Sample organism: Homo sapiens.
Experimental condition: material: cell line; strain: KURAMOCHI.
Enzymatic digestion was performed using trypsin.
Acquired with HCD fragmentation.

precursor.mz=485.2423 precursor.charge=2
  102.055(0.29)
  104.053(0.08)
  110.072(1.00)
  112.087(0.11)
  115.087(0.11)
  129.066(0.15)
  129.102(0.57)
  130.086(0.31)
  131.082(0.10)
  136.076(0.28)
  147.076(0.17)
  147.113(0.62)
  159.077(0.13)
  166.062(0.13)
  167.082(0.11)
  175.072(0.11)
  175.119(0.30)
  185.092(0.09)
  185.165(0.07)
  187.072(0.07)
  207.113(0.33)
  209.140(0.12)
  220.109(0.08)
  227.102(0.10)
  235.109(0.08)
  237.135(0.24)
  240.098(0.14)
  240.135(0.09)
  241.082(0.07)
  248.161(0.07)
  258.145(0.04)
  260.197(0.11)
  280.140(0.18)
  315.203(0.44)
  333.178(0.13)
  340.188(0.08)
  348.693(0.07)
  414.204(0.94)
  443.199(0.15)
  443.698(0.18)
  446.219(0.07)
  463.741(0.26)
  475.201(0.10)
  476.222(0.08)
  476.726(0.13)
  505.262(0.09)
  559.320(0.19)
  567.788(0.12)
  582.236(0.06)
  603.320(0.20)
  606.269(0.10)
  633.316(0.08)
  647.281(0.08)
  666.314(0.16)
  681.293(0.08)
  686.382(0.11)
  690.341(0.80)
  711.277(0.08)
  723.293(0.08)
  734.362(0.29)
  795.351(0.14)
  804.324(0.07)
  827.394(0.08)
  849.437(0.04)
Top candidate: [Carbamyl]-VHGQATGEK
How sure: 0.99
Modified residues: carbamylation on the N-terminus; Matched intensity: 45%; Bond coverage: 6 of 8; Protein's organism: Homo sapiens; Precursor neutral mass: 968.470 Da
Labelled peaks: y1 at 147.113, y3 at 333.178, y5 at 505.262, y6 at 633.316, y7 at 690.341, y8 at 827.394, y8++ at 414.204, b2 at 280.140, y1-H2O at 129.102, y1-NH3 at 130.086, y2-H2O at 258.145, a1 at 115.087, p-NH3++ at 476.726, imm(E) at 102.055, imm(H) at 110.072